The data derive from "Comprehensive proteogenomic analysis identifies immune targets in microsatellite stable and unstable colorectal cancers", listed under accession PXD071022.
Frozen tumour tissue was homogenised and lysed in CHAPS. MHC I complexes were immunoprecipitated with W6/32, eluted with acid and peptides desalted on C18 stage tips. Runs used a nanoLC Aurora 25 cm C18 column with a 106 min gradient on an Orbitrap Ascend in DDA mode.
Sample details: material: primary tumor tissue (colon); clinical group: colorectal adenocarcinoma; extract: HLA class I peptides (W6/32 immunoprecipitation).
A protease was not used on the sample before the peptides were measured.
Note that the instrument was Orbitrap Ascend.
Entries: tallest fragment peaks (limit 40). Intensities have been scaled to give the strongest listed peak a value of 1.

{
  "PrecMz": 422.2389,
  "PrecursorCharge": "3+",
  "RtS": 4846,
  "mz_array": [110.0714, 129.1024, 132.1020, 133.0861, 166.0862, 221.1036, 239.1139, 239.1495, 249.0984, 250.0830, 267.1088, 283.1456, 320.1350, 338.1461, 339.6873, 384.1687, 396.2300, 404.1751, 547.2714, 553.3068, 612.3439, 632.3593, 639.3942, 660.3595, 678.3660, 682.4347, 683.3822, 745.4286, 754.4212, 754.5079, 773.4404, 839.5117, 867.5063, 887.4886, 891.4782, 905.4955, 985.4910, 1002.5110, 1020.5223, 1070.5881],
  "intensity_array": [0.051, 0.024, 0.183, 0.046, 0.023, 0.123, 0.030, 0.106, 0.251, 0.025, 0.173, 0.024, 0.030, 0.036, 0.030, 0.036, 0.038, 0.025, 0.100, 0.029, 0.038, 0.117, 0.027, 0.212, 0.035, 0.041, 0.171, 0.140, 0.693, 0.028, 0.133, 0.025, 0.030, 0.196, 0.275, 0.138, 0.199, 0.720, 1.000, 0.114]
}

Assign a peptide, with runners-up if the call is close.
EHAARIINDLL
How sure: very high

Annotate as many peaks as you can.
110.07 (immonium H); 132.10 (y1+); 239.11 (a2+); 249.10 (b2-H2O+); 267.11 (b2+); 283.15 (b5++); 320.14 (b3-H2O+); 338.15 (b3+); 339.69 (b6++); 396.23 (b7++); 547.27 (b5-H2O+); 660.36 (b6-H2O+); 678.37 (b6+); 773.44 (b7-H2O+); 887.49 (b8-H2O+); 905.50 (b8+); 1002.51 (b9-H2O+); 1020.52 (b9+)

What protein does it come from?
Far upstream element-binding protein 2 (KHSRP, Q92945), residues 380 to 390.

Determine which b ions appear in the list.
b2, b3, b5, b6, b7, b8 and b9.

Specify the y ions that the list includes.
y1.

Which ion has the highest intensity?
m/z 1020.5223 is identified as b9+, representing the first 9 residues (EHAARIIND), charge 1+.